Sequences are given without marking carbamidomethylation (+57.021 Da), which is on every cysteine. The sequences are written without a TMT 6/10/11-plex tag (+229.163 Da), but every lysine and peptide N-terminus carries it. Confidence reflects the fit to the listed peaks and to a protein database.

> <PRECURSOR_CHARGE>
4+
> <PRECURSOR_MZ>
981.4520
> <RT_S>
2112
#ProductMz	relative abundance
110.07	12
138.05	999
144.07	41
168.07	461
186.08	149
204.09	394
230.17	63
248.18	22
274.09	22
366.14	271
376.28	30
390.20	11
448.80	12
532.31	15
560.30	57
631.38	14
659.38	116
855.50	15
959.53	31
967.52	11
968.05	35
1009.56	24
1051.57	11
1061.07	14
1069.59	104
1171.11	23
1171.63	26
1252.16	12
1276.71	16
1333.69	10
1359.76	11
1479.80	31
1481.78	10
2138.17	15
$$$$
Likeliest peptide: CGLVPVLAENYN(HexNAc5Hex6)K, fairly confident
Modifications: an N-glycan of composition HexNAc5Hex6 on N12 | Share of listed intensity explained: 92% | Bond coverage: 5 of 12 | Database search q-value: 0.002 | Order not fixed by the main ion series: G2-L3, P5-V6, L7-N12
Peak identities:
| m/z | ion |
|---|---|
| 138.05 | HexNAc fragment oxonium |
| 144.07 | HexNAc fragment oxonium |
| 168.07 | HexNAc-2H2O oxonium |
| 186.08 | HexNAc-H2O oxonium |
| 204.09 | HexNAc oxonium |
| 230.17 | whole tag |
| 366.14 | HexHexNAc oxonium |
| 376.28 | y1 |
| 390.20 | b1 |
| 532.31 | a3 |
| 560.30 | b3 |
| 631.38 | a4 |
| 659.38 | b4 |
| 855.50 | b6 |
| 968.05 | Y0^2+ |
| 1069.59 | Y1^2+ |
| 1171.11 | Y2^2+ |
| 1252.16 | Y3^2+ |
| 1276.71 | y9 |
| 2138.17 | Y1 |

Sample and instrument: The biological source of the sample is Homo sapiens. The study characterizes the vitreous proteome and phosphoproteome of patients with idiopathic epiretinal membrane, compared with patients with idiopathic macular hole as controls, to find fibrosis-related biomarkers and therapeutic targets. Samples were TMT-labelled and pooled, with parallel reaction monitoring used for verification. Experimental condition: material: vitreous humor. Protease: trypsin. Instrument: Orbitrap Exploris 480 (fragmentation by HCD).